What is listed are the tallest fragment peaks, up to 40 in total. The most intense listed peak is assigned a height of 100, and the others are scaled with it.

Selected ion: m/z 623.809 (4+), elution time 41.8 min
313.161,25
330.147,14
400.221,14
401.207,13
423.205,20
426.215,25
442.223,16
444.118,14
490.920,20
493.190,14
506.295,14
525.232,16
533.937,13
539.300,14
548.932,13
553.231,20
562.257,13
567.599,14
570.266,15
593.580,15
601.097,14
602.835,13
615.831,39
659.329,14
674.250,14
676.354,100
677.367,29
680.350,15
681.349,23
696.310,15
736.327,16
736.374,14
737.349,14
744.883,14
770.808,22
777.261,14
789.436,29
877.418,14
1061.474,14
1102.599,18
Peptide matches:
  YVGTWVNGQQEGAAELIHLNHR | 90%
Modifications: none
Calculated mass: 2491.2357 Da
Share of listed intensity explained: 35%
Bond coverage: 8 of 21
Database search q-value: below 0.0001
Order not fixed by the main ion series: Y1-G8, G12-A13, A14-L16, N20-R22
Fragment assignments:
313.161,25 ?
330.147,14 ?
400.221,14 ?
401.207,13 ?
423.205,20 ?
426.215,25 y3+
442.223,16 ?
444.118,14 ?
490.920,20 ?
493.190,14 ?
506.295,14 ?
525.232,16 ?
533.937,13 ?
539.300,14 y4+
548.932,13 ?
553.231,20 ?
562.257,13 ?
567.599,14 ?
570.266,15 ?
593.580,15 ?
601.097,14 ?
602.835,13 ?
615.831,39 y11++
659.329,14 y5-NH3+
674.250,14 ?
676.354,100 y5+
677.367,29 ?
680.350,15 y12++
681.349,23 ?
696.310,15 ?
736.327,16 ?
736.374,14 ?
737.349,14 ?
744.883,14 ?
770.808,22 ?
777.261,14 ?
789.436,29 y6+
877.418,14 b8+
1061.474,14 ?
1102.599,18 y9+

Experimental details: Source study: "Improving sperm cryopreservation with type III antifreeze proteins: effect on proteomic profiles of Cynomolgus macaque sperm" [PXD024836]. The study asks how antifreeze protein III (AFP III) protects cynomolgus macaque sperm during cryopreservation. Sperm proteomes of three groups were compared: fresh sperm, sperm frozen-thawed without AFP III, and sperm frozen-thawed with 0.1 µg/ml AFP III. Experimental condition: organism: Macaca fascicularis; material: sperm. The peptides result from digestion with trypsin. MS instrument: timsTOF Pro.